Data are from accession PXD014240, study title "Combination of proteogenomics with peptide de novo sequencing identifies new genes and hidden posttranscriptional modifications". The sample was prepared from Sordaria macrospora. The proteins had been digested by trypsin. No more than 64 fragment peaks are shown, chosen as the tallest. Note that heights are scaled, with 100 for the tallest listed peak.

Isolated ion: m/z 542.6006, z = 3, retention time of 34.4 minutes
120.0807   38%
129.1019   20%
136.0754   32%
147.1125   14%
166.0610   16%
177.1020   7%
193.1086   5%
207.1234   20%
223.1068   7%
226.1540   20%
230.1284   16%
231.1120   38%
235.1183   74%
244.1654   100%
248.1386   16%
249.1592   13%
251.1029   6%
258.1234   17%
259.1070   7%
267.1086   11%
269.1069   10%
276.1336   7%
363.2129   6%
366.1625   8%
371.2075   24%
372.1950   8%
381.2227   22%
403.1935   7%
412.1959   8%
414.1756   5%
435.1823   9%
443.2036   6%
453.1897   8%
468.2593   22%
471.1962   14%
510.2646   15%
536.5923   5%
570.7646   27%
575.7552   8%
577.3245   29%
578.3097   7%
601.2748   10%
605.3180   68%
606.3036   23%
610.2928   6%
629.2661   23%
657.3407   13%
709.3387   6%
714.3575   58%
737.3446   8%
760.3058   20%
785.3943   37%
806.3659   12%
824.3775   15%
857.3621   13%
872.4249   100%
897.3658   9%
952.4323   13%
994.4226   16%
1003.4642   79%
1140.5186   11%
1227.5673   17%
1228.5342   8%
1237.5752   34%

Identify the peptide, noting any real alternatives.
1) QFLPHMSAGFEHPK: 99%

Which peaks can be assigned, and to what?
immonium F 120.0807
y1-H2O 129.1019
y1 147.1125
int(PH-CO) 207.1234
y2-H2O 226.1540
int(PH) 235.1183
y2 244.1654
a2 248.1386
b2-H2O 258.1234
b2-NH3 259.1070
int(EH) 267.1086
int(HM) 269.1069
b2 276.1336
y3-H2O 363.2129
b3-H2O 371.2075
b3-NH3 372.1950
y3 381.2227
b7-H2O^2 412.1959
int(FEH) 414.1756
int(PHMS) 453.1897
b4-H2O 468.2593
int(GFEH) 471.1962
y4 510.2646
prec-H2O^3 536.5923
y10^2 570.7646
b5-H2O 605.3180
b5-NH3 606.3036
y11-H2O^2 610.2928
y5 657.3407
y6 714.3575
b6-NH3 737.3446
y7 785.3943
b7-NH3 824.3775
y8 872.4249
b9-NH3 952.4323
y9 1003.4642
y10 1140.5186
b11-H2O 1227.5673
b11-NH3 1228.5342
y11 1237.5752